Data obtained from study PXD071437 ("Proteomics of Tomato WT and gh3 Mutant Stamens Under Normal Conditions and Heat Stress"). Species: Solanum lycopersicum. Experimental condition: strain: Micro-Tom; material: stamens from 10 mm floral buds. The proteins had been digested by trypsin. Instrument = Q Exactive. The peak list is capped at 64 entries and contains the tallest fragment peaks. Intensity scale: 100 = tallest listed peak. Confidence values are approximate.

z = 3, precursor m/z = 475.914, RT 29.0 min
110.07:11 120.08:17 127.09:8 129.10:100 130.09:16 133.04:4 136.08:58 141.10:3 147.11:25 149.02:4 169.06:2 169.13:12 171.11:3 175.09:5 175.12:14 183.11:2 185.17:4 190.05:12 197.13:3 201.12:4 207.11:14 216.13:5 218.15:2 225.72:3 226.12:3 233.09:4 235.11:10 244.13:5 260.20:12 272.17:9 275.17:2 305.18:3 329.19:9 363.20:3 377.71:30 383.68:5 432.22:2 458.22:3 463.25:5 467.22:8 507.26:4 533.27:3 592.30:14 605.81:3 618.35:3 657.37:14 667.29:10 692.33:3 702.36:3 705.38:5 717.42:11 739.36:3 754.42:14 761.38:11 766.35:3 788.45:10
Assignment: SKFDDKIEASSAK - 0.99
Modifications: none
Elemental formula: C61H100N16O23
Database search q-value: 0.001
Protein: type I protein arginine methyltransferase (LOC101259821, A0A3Q7JEW6)
Protein's organism: Solanum lycopersicum
Neutral mass: 1424.720 Da
Order taken from the database: S1-K2, D4-K6, A9-S10
Explained peaks: 147.11 is y1, 218.15 is y2, 305.18 is y3, 463.25 is y5, 592.30 is y6, 705.38 is y7, 605.81 is y11++, 216.13 is b2, 363.20 is b3, 129.10 is y1-H2O, 130.09 is y1-NH3, 201.12 is y2-NH3, 120.08 is immonium F